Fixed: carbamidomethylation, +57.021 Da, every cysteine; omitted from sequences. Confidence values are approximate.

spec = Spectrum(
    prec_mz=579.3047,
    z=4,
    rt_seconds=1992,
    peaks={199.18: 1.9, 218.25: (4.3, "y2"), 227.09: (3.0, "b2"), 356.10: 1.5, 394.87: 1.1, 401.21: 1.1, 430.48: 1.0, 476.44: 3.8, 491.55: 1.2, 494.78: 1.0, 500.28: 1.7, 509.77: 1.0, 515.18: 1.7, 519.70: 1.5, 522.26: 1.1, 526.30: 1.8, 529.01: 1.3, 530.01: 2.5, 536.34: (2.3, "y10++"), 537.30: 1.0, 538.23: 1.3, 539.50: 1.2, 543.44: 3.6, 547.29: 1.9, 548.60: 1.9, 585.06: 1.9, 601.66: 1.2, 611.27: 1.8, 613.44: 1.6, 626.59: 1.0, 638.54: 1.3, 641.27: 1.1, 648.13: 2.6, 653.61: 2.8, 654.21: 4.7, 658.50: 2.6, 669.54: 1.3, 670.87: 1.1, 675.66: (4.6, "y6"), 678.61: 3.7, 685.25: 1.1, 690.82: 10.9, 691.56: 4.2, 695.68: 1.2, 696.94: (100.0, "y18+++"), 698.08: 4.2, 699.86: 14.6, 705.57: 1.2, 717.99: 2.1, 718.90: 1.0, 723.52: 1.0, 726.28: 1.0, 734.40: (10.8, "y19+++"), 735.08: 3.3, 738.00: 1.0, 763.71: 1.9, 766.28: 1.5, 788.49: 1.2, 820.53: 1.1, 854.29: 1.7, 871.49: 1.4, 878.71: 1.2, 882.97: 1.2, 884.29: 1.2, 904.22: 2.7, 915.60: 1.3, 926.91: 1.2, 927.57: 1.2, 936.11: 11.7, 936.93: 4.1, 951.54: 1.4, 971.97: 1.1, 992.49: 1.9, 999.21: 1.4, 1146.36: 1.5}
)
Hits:
* IIEQCLNKM(ox)PPGEIKVDDAK - 99%
Calculated monoisotopic mass: 2313.1709 Da | Explained intensity: 45% | Cleavages seen: 5 of 19 | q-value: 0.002 | Protein match: NADH dehydrogenase [ubiquinone] iron-sulfur protein 2, mitochondrial (Ndufs2, Q91WD5)

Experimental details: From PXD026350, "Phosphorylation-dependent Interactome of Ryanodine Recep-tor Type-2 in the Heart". The sample analysed here came from Mus musculus. Protease for the digest: trypsin. The instrument was LTQ Orbitrap Discovery, and the fragmentation method was CID. Expect fragment mass errors of up to 0.5 m/z.